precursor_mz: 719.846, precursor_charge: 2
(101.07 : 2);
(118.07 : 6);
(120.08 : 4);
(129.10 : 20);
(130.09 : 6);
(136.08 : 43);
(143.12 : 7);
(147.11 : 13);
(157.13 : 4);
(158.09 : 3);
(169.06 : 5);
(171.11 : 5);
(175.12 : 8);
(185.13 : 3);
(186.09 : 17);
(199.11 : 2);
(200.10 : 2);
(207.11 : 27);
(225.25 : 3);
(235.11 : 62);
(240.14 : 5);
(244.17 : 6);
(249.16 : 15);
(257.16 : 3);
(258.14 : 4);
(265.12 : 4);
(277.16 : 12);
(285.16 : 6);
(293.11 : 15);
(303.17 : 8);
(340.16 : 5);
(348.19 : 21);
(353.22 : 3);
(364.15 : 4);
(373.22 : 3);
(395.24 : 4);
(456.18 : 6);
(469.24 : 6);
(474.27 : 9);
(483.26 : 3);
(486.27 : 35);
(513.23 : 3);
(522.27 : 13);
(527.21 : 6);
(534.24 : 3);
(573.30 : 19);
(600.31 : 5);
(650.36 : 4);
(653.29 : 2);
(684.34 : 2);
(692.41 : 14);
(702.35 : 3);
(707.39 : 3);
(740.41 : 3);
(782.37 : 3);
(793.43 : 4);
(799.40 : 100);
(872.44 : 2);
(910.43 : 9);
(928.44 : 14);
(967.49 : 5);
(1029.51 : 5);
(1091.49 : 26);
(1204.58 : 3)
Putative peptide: YAIYEPESPNQK
Estimated probability: 99%
Modified residues: none
Theoretical neutral mass: 1437.6776 Da
Intensity explained: 72%
Backbone bonds with an ion: 8 of 11
Protein match: GTP-binding protein RHO5 (RHO5, P53879)
Protein positions: 216-227
Observed mass: 1437.677 Da
Marked peaks: imm. Q = 101.07, y1-H2O = 129.10, y1-NH3 = 130.09, imm. Y = 136.08, y1 = 147.11, int. AI-CO = 157.13, int. AI = 185.13, a2 = 207.11, b2 = 235.11, int. IY-CO = 249.16, y2-H2O = 257.16, y2-NH3 = 258.14, int. YE-CO = 265.12, int. IY = 277.16, int. YE = 293.11, int. PNQ = 340.16, b3 = 348.19, y4-NH3 = 469.24, y4 = 486.27, y5 = 573.30, int. PESPNQ = 653.29, y6-H2O = 684.34, y6 = 702.35, y7-NH3 = 782.37, y7 = 799.40, y8-H2O = 910.43, y8 = 928.44, y9 = 1091.49, y10 = 1204.58

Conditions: The biological source of the sample is Saccharomyces cerevisiae. Sample conditions: material: cell lysate; extract: GFP-Trap immunoprecipitate. Proteolytic enzyme: trypsin. The peptides were measured on Q Exactive HF. The software merged each recognised isotope cluster into one peak at charge 1.